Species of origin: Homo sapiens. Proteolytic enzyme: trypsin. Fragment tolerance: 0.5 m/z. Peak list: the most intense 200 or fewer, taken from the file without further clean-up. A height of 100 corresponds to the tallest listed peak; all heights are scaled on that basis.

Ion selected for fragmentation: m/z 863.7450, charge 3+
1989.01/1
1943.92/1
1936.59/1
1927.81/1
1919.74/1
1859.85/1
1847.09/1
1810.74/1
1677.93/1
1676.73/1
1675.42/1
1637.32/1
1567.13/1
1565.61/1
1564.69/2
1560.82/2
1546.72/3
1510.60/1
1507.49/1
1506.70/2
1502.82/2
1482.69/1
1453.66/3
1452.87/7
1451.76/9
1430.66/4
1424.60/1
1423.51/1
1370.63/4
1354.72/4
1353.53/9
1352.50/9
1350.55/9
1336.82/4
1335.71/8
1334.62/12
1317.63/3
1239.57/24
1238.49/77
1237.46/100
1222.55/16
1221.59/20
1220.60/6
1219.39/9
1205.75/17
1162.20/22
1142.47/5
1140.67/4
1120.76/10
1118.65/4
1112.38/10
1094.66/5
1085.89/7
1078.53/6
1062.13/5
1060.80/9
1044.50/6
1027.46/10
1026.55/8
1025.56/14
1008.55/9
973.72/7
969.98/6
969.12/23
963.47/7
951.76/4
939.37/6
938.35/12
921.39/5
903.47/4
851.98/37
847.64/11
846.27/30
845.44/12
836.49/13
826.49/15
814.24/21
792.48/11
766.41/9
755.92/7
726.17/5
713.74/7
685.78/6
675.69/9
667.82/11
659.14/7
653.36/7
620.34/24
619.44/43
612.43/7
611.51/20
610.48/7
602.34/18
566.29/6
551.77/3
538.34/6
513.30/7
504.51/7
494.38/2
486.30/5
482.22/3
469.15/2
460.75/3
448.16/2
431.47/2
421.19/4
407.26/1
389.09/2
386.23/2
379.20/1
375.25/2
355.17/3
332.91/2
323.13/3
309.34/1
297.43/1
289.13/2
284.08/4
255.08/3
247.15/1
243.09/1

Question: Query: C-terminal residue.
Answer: Lysine (K).

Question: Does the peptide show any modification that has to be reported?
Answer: Yes. Modification(s): acetylation on the N-terminus.

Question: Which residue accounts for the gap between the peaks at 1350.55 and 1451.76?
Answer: The separation is 101.21, consistent with threonine (T) at residue mass 101.05.

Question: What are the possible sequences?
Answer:
1. [+42.0106]-HSTGIDIGDSLTIPDEFTEDEKK [85%]

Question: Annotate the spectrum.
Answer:
386.23 → y_3-H2O
538.34 → b_5
611.51 → b_12-H2O 2+
619.44 → y_10 2+
653.36 → b_6
667.82 → b_13-H2O 2+
675.69 → y_11 2+
766.41 → b_7
826.49 → y_14 2+
847.64 → b_16 2+
903.47 → y_16-H2O 2+
938.35 → b_9
939.37 → b_9 iso1
969.12 → y_17 2+
1008.55 → y_8-NH3 or b_10-NH3
1025.56 → y_8 or b_10
1027.46 → b_19-H2O 2+ or b_19-NH3 2+
1140.67 → y_9
1162.20 → y_21 2+
1205.75 → y_22 2+
1219.39 → y_10-H2O
1221.59 → b_12-H2O
1222.55 → b_12-H2O iso1
1237.46 → y_10
1238.49 → y_10 iso1
1334.62 → b_13-H2O
1335.71 → b_13-H2O iso1
1350.55 → y_11
1352.50 → b_13
1353.53 → b_13 iso1
1451.76 → y_12
1452.87 → y_12 iso1